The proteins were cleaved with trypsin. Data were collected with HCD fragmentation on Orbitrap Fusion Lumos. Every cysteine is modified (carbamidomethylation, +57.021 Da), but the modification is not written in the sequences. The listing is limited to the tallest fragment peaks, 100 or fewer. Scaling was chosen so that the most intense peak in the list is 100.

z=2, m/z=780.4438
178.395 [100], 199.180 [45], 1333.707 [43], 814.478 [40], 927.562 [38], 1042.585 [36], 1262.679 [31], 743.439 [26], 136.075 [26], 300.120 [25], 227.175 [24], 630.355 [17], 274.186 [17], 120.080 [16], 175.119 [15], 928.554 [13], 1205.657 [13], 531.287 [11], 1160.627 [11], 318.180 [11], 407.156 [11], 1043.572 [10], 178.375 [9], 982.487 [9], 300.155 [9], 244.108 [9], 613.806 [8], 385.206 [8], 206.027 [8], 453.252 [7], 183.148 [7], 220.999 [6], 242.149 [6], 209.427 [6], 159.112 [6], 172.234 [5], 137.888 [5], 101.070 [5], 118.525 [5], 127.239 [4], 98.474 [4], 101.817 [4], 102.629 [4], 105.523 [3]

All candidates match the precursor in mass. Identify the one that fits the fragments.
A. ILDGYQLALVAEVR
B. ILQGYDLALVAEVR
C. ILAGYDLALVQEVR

Answer: C
Matched ions (b and y): 4 for A, 5 for B and 12 for C.

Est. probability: 99%
Peak assignments:
101.070	immonium Q
136.075	immonium Y
175.119	y1+
199.180	a2+
227.175	b2+
242.149	int. LAG
274.186	y2+
300.155	int. DLA
407.156	int. AGYD
531.287	y4+
630.355	y5+
743.439	y6+
814.478	y7+
927.562	y8+
1042.585	y9+
1205.657	y10+
1262.679	y11+
1333.707	y12+